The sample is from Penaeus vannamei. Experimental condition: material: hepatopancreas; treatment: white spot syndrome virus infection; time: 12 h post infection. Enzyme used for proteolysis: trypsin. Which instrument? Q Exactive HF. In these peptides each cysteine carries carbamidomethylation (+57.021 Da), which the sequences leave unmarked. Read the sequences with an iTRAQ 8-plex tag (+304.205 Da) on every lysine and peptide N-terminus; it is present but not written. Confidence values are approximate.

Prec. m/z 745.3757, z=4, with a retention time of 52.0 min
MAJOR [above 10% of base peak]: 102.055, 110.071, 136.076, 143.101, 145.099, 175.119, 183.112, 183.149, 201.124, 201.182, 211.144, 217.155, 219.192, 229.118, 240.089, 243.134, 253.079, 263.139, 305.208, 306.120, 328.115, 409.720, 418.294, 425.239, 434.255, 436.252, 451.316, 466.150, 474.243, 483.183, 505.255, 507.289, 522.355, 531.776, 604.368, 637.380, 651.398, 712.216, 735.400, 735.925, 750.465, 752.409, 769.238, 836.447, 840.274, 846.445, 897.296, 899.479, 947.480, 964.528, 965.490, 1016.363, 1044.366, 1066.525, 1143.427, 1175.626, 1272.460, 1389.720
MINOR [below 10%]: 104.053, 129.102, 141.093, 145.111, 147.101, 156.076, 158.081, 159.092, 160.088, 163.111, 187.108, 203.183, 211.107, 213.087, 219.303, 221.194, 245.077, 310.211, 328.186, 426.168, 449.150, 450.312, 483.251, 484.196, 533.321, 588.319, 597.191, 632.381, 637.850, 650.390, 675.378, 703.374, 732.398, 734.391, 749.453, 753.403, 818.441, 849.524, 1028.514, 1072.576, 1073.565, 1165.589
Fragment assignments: 102.06 [immonium E], 104.05 [immonium M], 136.08 [immonium Y], 436.25 [b1], 451.32 [y1], 507.29 [b2], 637.38 [y3], 675.38 [b4], 732.40 [b5], 734.39 [y4-H2O], 752.41 [y4], 846.45 [b6], 899.48 [y5], 1028.51 [y6], 1066.53 [b8], 1165.59 [b9]
Top candidate: MAPAGNYGVDETVLEVEFDGEK (confidence 0.99)
Modifications: only the fixed ones | Share of listed intensity explained: 18% | Bonds covered: 12 of 21 | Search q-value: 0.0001 | Peptide ends: one end was not made by the enzyme | Stretches of unproven order: P3-A4, Y7-G8, D10-V16, G20-E21